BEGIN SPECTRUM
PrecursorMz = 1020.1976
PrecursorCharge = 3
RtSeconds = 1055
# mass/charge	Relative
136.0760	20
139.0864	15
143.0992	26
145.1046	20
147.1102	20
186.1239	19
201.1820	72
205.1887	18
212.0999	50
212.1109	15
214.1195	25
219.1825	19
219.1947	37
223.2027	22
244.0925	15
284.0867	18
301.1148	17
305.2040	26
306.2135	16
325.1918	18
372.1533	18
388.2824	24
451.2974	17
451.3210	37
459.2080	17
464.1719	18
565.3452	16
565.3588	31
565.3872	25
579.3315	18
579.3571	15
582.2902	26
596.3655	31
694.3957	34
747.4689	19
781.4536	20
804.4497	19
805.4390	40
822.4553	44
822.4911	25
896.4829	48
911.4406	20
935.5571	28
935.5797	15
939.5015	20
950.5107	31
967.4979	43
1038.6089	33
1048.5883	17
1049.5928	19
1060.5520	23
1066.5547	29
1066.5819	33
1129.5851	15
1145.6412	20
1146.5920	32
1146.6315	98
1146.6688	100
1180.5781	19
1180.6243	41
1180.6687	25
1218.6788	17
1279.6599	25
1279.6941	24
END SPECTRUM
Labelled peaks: y7 at 1146.63, b5 at 896.48, y4 at 822.46, b6 at 967.50, b8 at 1180.62, y4-NH3 at 805.44, y1 at 451.32, y3 at 694.40, b7 at 1066.58, y2 at 565.36, b2 at 596.37, y5 at 935.56, internal-PNIQE at 582.29, b9 at 1279.69, imm. Y at 136.08, b4 at 781.45, y6 at 1049.59, y4-H2O at 804.45, internal-QEN at 372.15, internal-GQD at 301.11, b7-H2O at 1048.59, internal-EGG at 244.09
Plausible peptides:
* K[iTRAQ8plex]YGQDAVNVGDEGGFAPNIQENK[iTRAQ8plex]: 99%
Elemental formula: C119[13C]14H208N36[15N]2O44
Calculated monoisotopic mass: 3057.5617 Da
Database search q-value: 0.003

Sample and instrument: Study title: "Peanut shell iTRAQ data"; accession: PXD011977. The sample derives from Arachis hypogaea. iTRAQ-labelled peptides pooled, fractionated by high-pH (pH 9.8) reversed-phase HPLC on a Prominence system, fractions analysed on a TripleTOF 5600. Experimental condition: run type: fraction series; material: shell; extract: high-pH reversed-phase peptide fraction; itraq channels: mixed treatment conditions. The digesting enzyme was trypsin. Data were collected on TripleTOF 5600.